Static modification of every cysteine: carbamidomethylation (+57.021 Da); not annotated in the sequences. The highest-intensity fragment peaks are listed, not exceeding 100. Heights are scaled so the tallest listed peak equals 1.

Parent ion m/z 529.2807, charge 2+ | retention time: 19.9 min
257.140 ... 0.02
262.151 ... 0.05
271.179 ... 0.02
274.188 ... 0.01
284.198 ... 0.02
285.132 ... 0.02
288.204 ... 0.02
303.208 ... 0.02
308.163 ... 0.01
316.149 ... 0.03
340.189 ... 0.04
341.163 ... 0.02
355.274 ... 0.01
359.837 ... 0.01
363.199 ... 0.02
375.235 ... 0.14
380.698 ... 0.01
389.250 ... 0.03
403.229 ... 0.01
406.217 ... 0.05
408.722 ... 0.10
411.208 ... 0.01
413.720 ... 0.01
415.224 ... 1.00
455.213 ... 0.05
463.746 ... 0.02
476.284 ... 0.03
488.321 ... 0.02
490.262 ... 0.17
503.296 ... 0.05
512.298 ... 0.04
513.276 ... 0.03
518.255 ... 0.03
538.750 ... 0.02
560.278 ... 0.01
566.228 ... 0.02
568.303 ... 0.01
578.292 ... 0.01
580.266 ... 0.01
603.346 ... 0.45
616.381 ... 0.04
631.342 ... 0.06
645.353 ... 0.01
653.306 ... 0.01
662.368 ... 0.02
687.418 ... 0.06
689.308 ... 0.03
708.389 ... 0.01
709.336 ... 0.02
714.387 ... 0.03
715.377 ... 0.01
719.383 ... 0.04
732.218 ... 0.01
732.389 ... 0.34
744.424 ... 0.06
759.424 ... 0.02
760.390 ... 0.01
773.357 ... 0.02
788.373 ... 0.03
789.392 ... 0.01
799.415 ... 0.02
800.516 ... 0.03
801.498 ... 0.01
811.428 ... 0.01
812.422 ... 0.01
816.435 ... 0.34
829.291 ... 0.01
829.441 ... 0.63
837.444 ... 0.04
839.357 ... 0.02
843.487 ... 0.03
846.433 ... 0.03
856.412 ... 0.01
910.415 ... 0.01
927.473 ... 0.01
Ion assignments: 262.151 [y2]; 308.163 [b3-18]; 316.149 [internal DLS]; 340.189 [internal PEI]; 375.235 [y3]; 406.217 [y7-18(2+)]; 415.224 [y7(2+)]; 455.213 [b4]; 490.262 [y4]; 568.303 [b5]; 603.346 [y5]; 732.389 [y6]; 811.428 [y7-18]; 812.422 [y7-17]; 829.441 [y7]
Likeliest peptide: EVPEIDLSR, probability 0.50; alternatively EVPELDLSR, probability 0.50
The I/L forms fit the peaks equally well.
Probable second peptide in the scan: TTDKQDVLAINTIR (3+), giving 288.204 [y2]; 389.250 [y3]; 503.296 [y4]; 616.381 [y5]; 687.418 [y6]; 689.308 [b6]; 788.373 [b7]

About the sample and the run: Sample source (organism): Myxococcus xanthus. Sample details: material: cells; treatment: biotin 100 µM and cephalexin 35 µg/ml; time: 4 h; medium: 1% CTT liquid medium; extract: streptavidin enrichment of biotinylated proteins, on-bead tryptic digest. Proteins were digested with trypsin. Instrument = Orbitrap Exploris 480; fragmentation = HCD.